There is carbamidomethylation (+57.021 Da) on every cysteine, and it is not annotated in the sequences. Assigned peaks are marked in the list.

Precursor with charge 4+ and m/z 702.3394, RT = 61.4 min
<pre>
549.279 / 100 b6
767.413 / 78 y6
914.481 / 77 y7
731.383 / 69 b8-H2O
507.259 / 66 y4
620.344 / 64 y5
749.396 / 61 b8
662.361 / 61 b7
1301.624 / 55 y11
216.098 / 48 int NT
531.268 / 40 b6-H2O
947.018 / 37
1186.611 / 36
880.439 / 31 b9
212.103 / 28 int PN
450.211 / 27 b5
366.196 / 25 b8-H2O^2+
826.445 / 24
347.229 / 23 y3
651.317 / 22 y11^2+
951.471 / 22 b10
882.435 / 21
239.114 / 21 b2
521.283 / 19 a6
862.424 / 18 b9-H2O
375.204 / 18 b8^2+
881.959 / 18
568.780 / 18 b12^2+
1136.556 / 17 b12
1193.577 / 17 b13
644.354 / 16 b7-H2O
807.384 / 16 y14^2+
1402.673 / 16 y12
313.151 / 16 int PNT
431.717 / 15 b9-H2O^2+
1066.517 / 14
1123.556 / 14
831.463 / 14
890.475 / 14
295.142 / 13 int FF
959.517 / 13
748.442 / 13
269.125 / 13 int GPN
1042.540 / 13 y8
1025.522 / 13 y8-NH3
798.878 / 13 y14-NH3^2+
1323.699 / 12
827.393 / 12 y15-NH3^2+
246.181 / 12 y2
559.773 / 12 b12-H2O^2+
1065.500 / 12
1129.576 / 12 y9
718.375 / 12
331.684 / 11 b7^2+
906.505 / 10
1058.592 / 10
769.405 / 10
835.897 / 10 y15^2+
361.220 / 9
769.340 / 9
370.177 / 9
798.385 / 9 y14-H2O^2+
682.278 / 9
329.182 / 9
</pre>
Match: HTGPGVLSMANAGPNTN[Deamidated]GSQFFLCTVK - 99%
Calculated monoisotopic mass: 2805.3214 Da
Precursor mass error: +2.5 ppm
Matched intensity: 79%
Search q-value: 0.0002
Neutral mass: 2805.328 Da
Order not shown by the fragments: H1-T2, G3-G5, N11-A12, P14-N15, N17-G18, V26-K27

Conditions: Peptides were produced with trypsin as the protease. Dissociation method: HCD.